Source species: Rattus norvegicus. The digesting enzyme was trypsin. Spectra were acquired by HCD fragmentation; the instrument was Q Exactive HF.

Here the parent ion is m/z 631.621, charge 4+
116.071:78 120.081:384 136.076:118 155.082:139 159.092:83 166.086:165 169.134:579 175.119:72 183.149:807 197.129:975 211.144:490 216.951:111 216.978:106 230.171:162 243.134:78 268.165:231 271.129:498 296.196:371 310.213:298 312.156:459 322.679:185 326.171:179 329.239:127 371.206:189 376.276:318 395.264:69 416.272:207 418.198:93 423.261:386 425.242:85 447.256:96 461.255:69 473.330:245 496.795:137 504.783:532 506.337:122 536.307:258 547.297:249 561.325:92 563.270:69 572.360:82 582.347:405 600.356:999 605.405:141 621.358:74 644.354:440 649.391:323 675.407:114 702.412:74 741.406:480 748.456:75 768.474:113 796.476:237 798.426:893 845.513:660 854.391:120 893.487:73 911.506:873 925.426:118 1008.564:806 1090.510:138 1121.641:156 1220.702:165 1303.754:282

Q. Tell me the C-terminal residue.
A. That is arginine (R).

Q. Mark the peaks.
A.
m/z 120.081: imm(F)
m/z 155.082: GP internal
m/z 169.134: PV-CO internal
m/z 175.119: y1
m/z 183.149: PI-CO internal
m/z 197.129: PV internal
m/z 211.144: PI internal
m/z 230.171: whole tag
m/z 268.165: PIG internal
m/z 296.196: VPV internal
m/z 310.213: PIV internal
m/z 312.156: PVD internal
m/z 322.679: y6(2+)
m/z 326.171: DPI internal
m/z 329.239: b1
m/z 371.206: y7(2+)
m/z 395.264: VPVV internal
m/z 416.272: b2
m/z 425.242: VDPI internal
m/z 504.783: y10(2+)
m/z 506.337: PIVPV internal
m/z 547.297: y5
m/z 572.360: a4
m/z 582.347: b4-H2O
m/z 600.356: b4
m/z 605.405: PIVPVV internal
m/z 621.358: PVDPIV internal
m/z 644.354: y6
m/z 741.406: y7
m/z 796.476: b6
m/z 798.426: y8
m/z 893.487: b7-H2O
m/z 911.506: b7
m/z 1008.564: b8
m/z 1121.641: b9
m/z 1220.702: b10
m/z 1303.754: y13

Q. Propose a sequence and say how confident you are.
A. [TMT6plex]-VSPSPVDPIVPVVPIGPPPAGFR - very high